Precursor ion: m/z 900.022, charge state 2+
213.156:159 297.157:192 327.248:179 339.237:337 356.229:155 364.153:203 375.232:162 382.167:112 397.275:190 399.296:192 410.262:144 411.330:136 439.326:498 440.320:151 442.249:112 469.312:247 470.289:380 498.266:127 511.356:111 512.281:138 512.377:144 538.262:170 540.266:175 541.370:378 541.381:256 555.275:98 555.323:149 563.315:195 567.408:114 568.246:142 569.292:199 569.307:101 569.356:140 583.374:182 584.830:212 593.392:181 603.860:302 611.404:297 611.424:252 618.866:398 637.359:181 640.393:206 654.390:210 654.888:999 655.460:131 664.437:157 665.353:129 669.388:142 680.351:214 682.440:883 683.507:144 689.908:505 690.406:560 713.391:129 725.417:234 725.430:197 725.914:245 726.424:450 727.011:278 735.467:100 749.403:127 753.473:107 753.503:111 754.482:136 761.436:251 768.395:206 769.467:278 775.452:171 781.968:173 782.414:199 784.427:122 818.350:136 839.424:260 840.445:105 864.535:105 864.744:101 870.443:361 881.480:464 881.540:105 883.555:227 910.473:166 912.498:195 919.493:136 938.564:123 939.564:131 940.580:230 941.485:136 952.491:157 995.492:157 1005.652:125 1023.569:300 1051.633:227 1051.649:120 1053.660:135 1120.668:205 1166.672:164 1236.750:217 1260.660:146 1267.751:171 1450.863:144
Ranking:
  VIILTAAAQGIGQAAALAF	0.99
Modifications: none
Calculated monoisotopic mass: 1798.0353 Da
Intensity explained: 17%
Protein match: Dehydrogenase/reductase SDR family member 6 (BDH2, Q9BUT1)
Protein positions: 8-26
Termini: one end was not made by the enzyme
Residues the ladder does not order: V1-I2, T5-A6, G12-Q13, A14-F19
Peak annotations:
| m/z | ion |
|---|---|
| 563.315 | y6 |
| 213.156 | b2 +VI |
| 439.326 | b4 +IL |
| 611.404 | b6 +TA |
| 682.440 | b7 +A |
| 753.473 | b8 +A |
| 881.540 | b9 +Q |
| 938.564 | b10 +G |
| 1051.649 | b11 +I |
| 1236.750 | b13 +GQ |
| 593.392 | b6-H2O |
| 664.437 | b7-H2O |
| 735.467 | b8-H2O |
| 864.535 | b9-NH3 |
| 411.330 | a4 |
| 939.564 | b10 isotope |

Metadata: Origin (species): Homo sapiens. Sample details: material: esophagogastric junction tissue. Protein cleavage by trypsin. Acquisition instrument: autoflex.